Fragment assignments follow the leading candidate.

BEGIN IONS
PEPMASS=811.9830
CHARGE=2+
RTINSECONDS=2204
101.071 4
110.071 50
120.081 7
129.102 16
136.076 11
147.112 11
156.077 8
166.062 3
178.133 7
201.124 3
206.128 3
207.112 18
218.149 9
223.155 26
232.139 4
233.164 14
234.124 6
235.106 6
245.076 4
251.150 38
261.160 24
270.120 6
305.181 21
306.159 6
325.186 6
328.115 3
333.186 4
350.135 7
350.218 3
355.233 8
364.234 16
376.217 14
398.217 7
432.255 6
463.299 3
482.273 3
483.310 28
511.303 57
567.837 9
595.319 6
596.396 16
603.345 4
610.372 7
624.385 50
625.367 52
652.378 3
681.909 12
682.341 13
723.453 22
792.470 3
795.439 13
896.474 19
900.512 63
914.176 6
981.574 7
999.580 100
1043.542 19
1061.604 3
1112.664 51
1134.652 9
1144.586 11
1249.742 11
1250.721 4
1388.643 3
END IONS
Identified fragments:
147.112: y1 +K
218.149: y2 +A
305.181: y3 +S
376.217: y4 +A
603.345: y6 +NL
900.512: y9 +SPL
999.580: y10 +V
1112.664: y11 +I
625.367: y12(2+) +H
681.909: y13(2+) +L
261.160: b2 +LF
511.303: b4 +LH
624.385: b5 +I
723.453: b6 +V
567.837: b10(2+)
129.102: y1-H2O
201.124: y2-NH3
981.574: y10-H2O
792.470: b7-H2O
233.164: a2
483.310: a4
223.155: int(LH-CO)
251.150: int(LH)
325.186: int(PLN)
350.218: int(HIV)
364.234: int(LHI)
398.217: int(FLH)
463.299: int(LHIV)
110.071: immonium H
120.081: immonium F
Leading candidate: LFLHIVSPLNLASAK - 0.99
Chemical formula: C77H127N19O19; Error: -2.5 ppm; Intensity explained: 74%; Backbone bonds with an ion: 11 of 14; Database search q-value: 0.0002; Observed mass: 1621.951 Da; Order taken from the database: L1-F2, S7-L9
Another precursor seems to contribute: AYDETFTLSYVTGR/2 at m/z 811.89, with y2 232.139, b2 235.106, y3 333.186, b3 350.135, y4 432.255, y5 595.319, y7 795.439, y9 1043.542

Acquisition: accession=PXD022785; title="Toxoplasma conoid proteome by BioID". The sample analysed here came from Toxoplasma gondii RH. The study sought to identify conoid-associated proteins in Toxoplasma gondii tachyzoites by proximity biotinylation (BioID). Three apical bait proteins (SAS6L, RNG2, MORN3) were fused to the biotin ligase BirA*, and streptavidin-enriched proteins were compared with those from the untagged parental line by label-free spectral counting. Recorded for this sample: strain: RH Δku80 TATi; material: tachyzoites; treatment: biotin; dose: 150 µM; time: 24 h; medium: ED1 medium in human foreskin fibroblasts; extract: streptavidin pulldown. The sample was digested using trypsin. For these measurements the instrument was Q Exactive.